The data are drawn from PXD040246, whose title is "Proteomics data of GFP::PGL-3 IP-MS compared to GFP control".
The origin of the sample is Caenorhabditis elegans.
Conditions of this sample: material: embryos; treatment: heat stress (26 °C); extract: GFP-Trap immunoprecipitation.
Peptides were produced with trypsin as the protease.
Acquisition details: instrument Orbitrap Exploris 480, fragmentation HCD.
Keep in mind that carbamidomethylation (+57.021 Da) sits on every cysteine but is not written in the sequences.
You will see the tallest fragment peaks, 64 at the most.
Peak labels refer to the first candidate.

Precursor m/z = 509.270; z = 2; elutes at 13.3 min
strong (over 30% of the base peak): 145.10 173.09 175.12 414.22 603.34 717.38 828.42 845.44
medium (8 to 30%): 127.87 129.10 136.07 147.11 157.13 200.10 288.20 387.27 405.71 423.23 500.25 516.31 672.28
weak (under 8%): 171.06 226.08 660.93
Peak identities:
145.10,a2
717.38,y6
845.44,y7
414.22,y7-H2O 2+
603.34,y5
173.09,b2
828.42,y7-NH3
175.12,y1
387.27,y3
288.20,y2
200.10,internal-AQ
516.31,y4
423.23,y7 2+
Candidate: TAQNSEVIR, 99%
Modifications: none
Molecular formula: C41H72N14O16
Intensity explained: 84%
Bonds covered: 7 of 8
Protein: Protein asunder (ints-13, O44500)
Organism: Caenorhabditis elegans
Observed mass: 1016.525 Da
Residues whose order the peaks leave open: T1-A2